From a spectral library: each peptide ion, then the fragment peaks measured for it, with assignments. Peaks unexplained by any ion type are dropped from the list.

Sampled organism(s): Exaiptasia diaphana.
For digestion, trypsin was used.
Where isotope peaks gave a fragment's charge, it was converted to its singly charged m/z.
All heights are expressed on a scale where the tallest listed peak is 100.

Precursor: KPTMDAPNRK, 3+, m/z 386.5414
'129.102','16' = y1-H2O
'171.113','9' = internal PT-CO
'181.097','4' = internal PT-H2O
'199.108','8' = internal PT
'226.155','8' = b2
'303.215','2' = y2
'416.211','5' = y7++
'417.256','17' = y3
'445.175','14' = internal PTMD
'497.283','3' = y4-NH3
'514.310','100' = y4
'556.245','7' = b5-NH3
'573.269','18' = b5
'585.346','48' = y5
'700.374','17' = y6
'831.414','19' = y7
'932.462','33' = y8
Reliability: almost certain, 99%

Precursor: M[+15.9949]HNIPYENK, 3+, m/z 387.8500
'129.102','39' = y1-H2O
'136.076','11' = immonium Y
'221.103','14' = b2-CH4SO
'233.127','30' = internal PY-CO
'244.128','17' = y2-NH3
'261.124','13' = internal PY
'261.156','41' = y2
'285.102','53' = b2
'335.146','21' = b3-CH4SO
'372.187','38' = y3-H2O
'399.144','100' = b3
'512.228','52' = b4
'553.262','68' = y4
'650.315','37' = y5
Reliability: almost certain, 98%

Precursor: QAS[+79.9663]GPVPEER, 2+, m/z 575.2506
'101.071','2' = a1
'155.082','3' = internal GP
'172.108','5' = a2
'175.119','5' = y1
'182.093','3' = b2-H2O
'200.103','5' = b2
'269.124','3' = b3-H3PO4
'304.161','11' = y2
'326.145','2' = b4-H3PO4
'349.091','2' = b3-H2O
'363.693','2' = y6++
'367.101','2' = b3
'407.095','2' = b4-NH3
'462.232','2' = y9-H3PO4++
'522.267','6' = b6-H3PO4
'530.257','100' = y4
'602.231','3' = b6-H2O
'629.326','6' = y5
'726.378','19' = y6
'783.400','14' = y7
'852.421','27' = y8-H3PO4
'923.459','5' = y9-H3PO4
'950.402','5' = y8
Reliability: almost certain, 99%